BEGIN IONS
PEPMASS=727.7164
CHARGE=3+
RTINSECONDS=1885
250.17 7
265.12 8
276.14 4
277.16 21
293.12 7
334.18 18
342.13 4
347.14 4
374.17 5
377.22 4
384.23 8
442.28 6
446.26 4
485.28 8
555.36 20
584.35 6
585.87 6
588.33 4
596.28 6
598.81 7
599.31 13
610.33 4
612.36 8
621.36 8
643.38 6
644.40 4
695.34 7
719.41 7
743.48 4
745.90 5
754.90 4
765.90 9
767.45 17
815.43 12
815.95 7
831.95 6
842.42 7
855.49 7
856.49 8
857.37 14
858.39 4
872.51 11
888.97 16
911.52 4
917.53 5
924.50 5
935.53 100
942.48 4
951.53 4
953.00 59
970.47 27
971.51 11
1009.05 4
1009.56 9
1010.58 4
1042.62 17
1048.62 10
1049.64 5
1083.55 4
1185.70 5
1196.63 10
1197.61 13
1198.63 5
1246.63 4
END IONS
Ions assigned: 442.28 = y4+, 555.36 = y5+ +L, 767.45 = y7+ +PD, 384.23 = y7++, 935.53 = y9+ +PA, 1048.62 = y10+ +L, 765.90 = y14++, 815.43 = y15++ +V, 888.97 = y16++ +F, 924.50 = y17++ +A, 953.00 = y18++ +G, 1009.56 = y19++ +L, 277.16 = b2+ +YL, 334.18 = b3+ +G, 1246.63 = b11+, 917.53 = y9-H2O+, 584.35 = y11-H2O++, 276.14 = internal GAF
Sequence: YLGAFVSEEHLPAPDLPVAR [confident]
Mods: none | Calculated monoisotopic mass: 2180.1266 Da | Precursor mass error: +0.4 ppm | Intensity explained: 50% | Bonds covered: 11 of 19 | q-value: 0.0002 | Observed mass: 2180.127 Da | Stretches of unproven order: S7-H10, P12-A13, P14-D15, P17-R20

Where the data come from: Biological source: Myxococcus xanthus DK 1622. Sample details: strain: DK1622 background; material: cells. Protein cleavage by trypsin. The fragmentation method was HCD, and the measurements were made on Orbitrap Exploris 480.